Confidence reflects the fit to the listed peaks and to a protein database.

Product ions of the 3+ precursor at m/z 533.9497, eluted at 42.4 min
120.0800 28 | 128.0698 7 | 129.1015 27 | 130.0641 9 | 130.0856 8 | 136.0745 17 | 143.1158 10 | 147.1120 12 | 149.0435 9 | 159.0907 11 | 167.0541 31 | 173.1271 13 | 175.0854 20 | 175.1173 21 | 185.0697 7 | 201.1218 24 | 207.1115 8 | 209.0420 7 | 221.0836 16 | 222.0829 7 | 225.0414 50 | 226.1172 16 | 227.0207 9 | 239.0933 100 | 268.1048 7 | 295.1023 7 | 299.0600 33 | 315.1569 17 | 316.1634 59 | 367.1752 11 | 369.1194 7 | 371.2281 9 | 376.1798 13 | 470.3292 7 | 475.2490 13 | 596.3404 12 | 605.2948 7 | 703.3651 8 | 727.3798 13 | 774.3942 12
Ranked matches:
1. KIEPQMVAVEVNDK (fairly confident, 90%)
PTMs: none; Calculated mass: 1598.8338 Da; Error: -4.1 ppm; Share of listed intensity explained: 18%; Source protein: Putative Thiamine biosynthesis protein ThiS (NITMOv2_2396, A0A0K2GCX3)
Fragment annotation: 129.10 is y1-18, 475.25 is y4, 727.38 is b6, 376.18 is y3, 774.39 is y7, 147.11 is y1, 596.34 is b5, 371.23 is b3, 703.37 is y6, 130.09 is y1-17

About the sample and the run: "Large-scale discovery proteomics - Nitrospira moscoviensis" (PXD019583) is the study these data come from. The sample was prepared from Nitrospira moscoviensis. Sample conditions: run type: fraction series; strain: M-1; genome: NZ_CP011801.1; material: cells; medium: NOB mineral salts medium with nitrite; setting: membrane bioreactor, steady state; extract: soluble protein fraction, high pH reversed-phase fractionated; fraction: high pH fraction 4. Digestion enzyme: trypsin. Which instrument? Q Exactive.